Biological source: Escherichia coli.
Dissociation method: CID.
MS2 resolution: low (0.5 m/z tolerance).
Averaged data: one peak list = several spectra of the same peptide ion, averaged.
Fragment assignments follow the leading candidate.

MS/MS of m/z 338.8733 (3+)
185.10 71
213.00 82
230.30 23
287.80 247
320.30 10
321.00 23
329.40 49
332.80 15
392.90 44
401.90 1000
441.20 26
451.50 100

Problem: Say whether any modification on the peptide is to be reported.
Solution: Negative.

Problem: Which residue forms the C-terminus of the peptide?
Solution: The residue is arginine (R).

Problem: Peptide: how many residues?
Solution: Length: 8 residues.

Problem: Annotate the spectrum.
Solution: [(185.10, "a2+"), (213.00, "b2+"), (230.30, "y3++"), (287.80, "y4++"), (392.90, "y6-H2O++"), (401.90, "y6++"), (441.20, "b4+"), (451.50, "y7++")]

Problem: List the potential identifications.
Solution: LVLDDRKR (confidence 0.99)

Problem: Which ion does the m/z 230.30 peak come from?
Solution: The peak at m/z 230.30 is the ion y3++, which here means the last 3 residues (RKR), charge 2+.